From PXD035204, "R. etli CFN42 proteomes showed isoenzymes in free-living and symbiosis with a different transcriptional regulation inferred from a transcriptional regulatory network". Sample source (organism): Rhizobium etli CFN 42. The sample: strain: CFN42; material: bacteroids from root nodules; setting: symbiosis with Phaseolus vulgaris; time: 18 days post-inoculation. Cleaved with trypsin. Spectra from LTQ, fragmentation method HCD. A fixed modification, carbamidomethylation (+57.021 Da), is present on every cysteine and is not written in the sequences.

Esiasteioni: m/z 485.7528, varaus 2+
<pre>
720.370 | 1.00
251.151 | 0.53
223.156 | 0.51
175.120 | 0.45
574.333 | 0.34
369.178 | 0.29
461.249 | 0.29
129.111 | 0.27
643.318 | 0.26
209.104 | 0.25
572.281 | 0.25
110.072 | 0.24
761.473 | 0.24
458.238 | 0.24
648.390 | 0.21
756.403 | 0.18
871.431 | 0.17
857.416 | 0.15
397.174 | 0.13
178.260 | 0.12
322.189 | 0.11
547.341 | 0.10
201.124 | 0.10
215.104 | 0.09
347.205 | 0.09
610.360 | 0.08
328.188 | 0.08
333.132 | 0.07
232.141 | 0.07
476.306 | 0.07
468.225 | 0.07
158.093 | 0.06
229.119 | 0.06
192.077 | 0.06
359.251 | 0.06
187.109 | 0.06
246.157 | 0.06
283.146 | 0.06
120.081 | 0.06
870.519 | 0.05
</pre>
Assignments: 175.12 -> y1, 643.32 -> y6, 572.28 -> y5, 458.24 -> y4, 756.40 -> y7, 871.43 -> y8, 215.10 -> b2, 328.19 -> b3, 232.14 -> y2, 158.09 -> y1-17, 187.11 -> a2
Sequence: VDLANPEGR [weak, 60%]; or VDIANPEGR [weak, 40%]
The sequence fits with Ile and with Leu.